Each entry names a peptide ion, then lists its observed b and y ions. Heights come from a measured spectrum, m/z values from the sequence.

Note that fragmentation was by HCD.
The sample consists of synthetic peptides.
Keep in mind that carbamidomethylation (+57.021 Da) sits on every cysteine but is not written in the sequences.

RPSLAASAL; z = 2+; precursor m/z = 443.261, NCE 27
132.102 66 y1+
203.139 37 y2+
254.161 2 b2+
263.161 4 b5++
290.171 4 y3+
298.679 4 b6++
342.195 13 b7++
361.208 1 y4+
377.714 4 b8++
454.277 8 b4+
525.314 19 b5+
596.352 36 b6+
683.383 76 b7+
754.421 100 b8+

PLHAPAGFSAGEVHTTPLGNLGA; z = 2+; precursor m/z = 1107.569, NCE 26
348.203 43 b3+
419.240 91 b4+
641.362 57 y7+
742.409 22 y8+
787.392 10 b16++
791.420 7 b8+
892.460 36 b18++
920.971 9 b19++
933.971 10 y20++
949.489 10 b10+
977.992 34 b20++
980.516 13 y10+
1002.500 69 y21++
1034.534 76 b21++
1063.045 41 b22++
1079.584 9 y11+
1234.621 21 b13+
1423.718 9 y15+
1573.776 26 b16+
1627.807 12 y17+
1795.897 100 y19+
1866.934 13 y20+

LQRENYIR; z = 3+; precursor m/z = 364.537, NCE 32
175.119 63 y1+
242.150 1 b2+
288.203 32 y2+
398.251 4 b3+
425.730 27 y6++
451.266 25 y3+
459.246 2 b7++
489.759 100 y7++
527.294 5 b4+
565.309 16 y4+
641.337 7 b5+
694.352 15 y5+
804.400 6 b6+

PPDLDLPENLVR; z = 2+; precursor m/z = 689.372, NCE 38
175.119 43 y1+
195.113 4 b2+
274.187 4 y2+
310.140 21 b3+
364.208 3 y6++
423.224 6 b4+
501.314 16 y4+
538.251 25 b5+
630.357 4 y5+
640.846 7 y11++
651.335 9 b6+
727.410 100 y6+
840.494 62 y7+
877.430 3 b8+
955.521 33 y8+
991.473 3 b9+
1068.605 29 y9+
1183.632 27 y10+
1280.684 34 y11+

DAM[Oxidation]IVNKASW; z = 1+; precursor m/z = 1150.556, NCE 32
334.107 100 b3+
447.191 59 b4+
491.261 30 y4+
546.259 24 b5+
605.304 29 y5+
704.373 21 y6+
859.434 30 b8+
946.466 11 b9+

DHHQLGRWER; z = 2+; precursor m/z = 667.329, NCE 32
175.119 21 y1+
253.093 8 b2+
390.152 7 b3+
490.241 4 y3+
541.286 14 y8++
609.816 100 y9++
631.295 3 b5+
816.448 3 y6+
1159.539 8 b9+